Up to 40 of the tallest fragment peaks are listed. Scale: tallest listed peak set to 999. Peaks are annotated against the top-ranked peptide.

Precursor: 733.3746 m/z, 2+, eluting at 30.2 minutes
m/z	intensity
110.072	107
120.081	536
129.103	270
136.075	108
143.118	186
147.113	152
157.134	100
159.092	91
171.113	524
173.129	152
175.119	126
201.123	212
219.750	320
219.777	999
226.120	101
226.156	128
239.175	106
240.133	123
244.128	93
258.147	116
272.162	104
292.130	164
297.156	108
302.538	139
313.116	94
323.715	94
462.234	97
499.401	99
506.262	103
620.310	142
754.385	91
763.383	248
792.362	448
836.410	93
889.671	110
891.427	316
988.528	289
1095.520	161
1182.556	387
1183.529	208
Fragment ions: y1 +K 147.113 | y4 +MVE 506.262 | y5 +N 620.310 | y7 +GD 792.362 | y8 +V 891.427 | y10 +GF 1095.520 | y11 +S 1182.556 | b2 +VA 171.113 | y1-H2O 129.103 | y2-H2O 258.147 | a2 143.118 | int AIS 272.162 | int SGF 292.130 | F immonium 120.081
Likeliest peptide: VAISGFVGDNMVEK (confidence 0.99)
Modifications: none
Formula: C64H104N16O21S
Calculated mass: 1464.7283 Da
Error: +4.4 ppm
Share of listed intensity explained: 45%
Bonds covered: 8 of 13
Protein match: Elongation factor 1-alpha (BN1205_013060, A0A0F7US18)
Position in protein: 189-202
Taxon: Toxoplasma gondii
Observed mass: 1464.735 Da
Order not shown by the fragments: V1-A2, G5-F6, G8-D9, M11-E13

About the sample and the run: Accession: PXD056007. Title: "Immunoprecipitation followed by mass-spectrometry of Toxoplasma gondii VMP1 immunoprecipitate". This one is from Toxoplasma gondii RH. The sample: strain: RH TIR1; material: tachyzoites grown in human foreskin fibroblasts; genotype: parental (RHTIR1); treatment: no auxin (IAA); time: 48 h post-infection; extract: anti-HA immunoprecipitate. The protease used was trypsin. Acquisition details: instrument Q Exactive HF, fragmentation HCD.